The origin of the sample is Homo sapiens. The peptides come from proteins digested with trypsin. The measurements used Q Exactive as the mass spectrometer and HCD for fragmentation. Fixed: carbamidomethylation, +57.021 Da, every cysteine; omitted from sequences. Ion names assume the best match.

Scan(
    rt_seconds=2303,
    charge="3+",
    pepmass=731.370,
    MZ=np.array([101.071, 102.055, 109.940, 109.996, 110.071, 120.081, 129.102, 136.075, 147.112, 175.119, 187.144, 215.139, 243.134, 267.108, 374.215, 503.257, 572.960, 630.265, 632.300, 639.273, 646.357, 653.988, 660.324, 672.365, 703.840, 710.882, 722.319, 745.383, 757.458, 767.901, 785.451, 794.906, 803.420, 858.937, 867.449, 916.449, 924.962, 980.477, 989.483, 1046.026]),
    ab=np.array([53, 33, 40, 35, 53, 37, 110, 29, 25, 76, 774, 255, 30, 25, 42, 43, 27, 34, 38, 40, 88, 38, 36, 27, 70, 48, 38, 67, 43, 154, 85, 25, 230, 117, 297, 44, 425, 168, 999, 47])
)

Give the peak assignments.
- y(1) +R, 175.119
- y(3) +AQ, 374.215
- y(4) +E, 503.257
- y(5) +E, 632.300
- y(6) +L, 745.383
- y(10) 2+, 646.357
- y(11) 2+ +E, 710.882
- y(12) 2+ +N, 767.901
- y(13) 2+ +A, 803.420
- y(14) 2+ +Q, 867.449
- y(15) 2+ +D, 924.962
- y(16) 2+ +E, 989.483
- y(17) 2+ +L, 1046.026
- b(2) +TL, 215.139
- y(13)-NH3 2+, 794.906
- y(14)-NH3 2+, 858.937
- y(15)-NH3 2+, 916.449
- y(16)-H2O 2+, 980.477
- a(2), 187.144
- int LE, 243.134
- Imm-Q, 101.071
- Imm-E, 102.055
- Imm-Y, 136.075

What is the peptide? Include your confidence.
TLEDQANEYRVKLEEAQR [0.99]

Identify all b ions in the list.
b2.